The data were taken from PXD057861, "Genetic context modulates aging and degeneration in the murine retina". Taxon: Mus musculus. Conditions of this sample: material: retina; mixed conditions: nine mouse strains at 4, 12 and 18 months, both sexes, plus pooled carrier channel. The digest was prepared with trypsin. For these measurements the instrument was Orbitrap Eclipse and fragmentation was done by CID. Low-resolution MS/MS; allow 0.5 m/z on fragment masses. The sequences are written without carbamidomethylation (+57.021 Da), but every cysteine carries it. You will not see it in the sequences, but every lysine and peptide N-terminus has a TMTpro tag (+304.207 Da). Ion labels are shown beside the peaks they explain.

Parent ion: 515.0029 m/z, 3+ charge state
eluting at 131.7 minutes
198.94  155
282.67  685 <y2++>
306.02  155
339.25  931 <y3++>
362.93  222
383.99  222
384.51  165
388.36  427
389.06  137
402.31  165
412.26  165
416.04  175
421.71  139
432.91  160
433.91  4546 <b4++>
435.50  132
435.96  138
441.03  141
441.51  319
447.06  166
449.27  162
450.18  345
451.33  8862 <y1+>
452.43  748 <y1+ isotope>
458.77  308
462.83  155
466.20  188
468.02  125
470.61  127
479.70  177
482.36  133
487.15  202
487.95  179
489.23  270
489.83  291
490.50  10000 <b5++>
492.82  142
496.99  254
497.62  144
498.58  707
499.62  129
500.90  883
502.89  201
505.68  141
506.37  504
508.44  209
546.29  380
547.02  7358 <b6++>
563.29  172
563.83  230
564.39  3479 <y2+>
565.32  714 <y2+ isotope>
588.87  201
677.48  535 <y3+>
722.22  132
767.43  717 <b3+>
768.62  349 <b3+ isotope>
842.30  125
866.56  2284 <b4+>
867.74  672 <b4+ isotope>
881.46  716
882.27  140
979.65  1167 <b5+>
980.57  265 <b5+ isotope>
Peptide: LWYVLLK
Probability: 0.98
Modified residues: only the fixed ones; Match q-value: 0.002; Source protein: Large ribosomal subunit protein uL29m (Mrpl47, Q8K2Y7); Protein positions: 103-109